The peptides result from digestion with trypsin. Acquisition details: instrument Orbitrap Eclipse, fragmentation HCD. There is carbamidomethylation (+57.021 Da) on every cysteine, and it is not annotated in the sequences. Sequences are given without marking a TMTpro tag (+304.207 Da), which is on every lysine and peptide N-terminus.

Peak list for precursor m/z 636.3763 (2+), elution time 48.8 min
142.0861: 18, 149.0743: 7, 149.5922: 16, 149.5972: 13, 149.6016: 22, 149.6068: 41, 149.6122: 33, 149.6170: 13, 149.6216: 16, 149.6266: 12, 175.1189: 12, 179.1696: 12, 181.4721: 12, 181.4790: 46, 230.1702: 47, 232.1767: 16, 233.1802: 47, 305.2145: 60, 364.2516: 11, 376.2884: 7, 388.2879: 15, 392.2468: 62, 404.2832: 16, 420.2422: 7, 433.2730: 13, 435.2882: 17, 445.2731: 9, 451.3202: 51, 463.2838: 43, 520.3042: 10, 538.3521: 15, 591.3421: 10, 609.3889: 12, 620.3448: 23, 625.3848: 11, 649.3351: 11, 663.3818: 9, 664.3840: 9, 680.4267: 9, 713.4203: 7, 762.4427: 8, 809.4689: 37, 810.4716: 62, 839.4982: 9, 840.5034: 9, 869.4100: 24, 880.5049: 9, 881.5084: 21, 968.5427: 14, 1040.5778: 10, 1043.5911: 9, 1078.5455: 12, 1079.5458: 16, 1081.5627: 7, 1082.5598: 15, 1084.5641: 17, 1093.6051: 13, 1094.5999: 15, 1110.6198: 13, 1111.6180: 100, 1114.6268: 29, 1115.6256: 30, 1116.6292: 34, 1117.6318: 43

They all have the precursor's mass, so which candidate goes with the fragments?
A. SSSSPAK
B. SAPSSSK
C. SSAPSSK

SAPSSSK (B).

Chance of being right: 0.98
Matched peaks:
m/z 305.2145: whole tag
m/z 364.2516: a1
m/z 392.2468: b1
m/z 435.2882: a2
m/z 445.2731: b2-H2O
m/z 451.3202: y1
m/z 463.2838: b2
m/z 538.3521: y2
m/z 625.3848: y3
m/z 809.4689: y5
m/z 880.5049: y6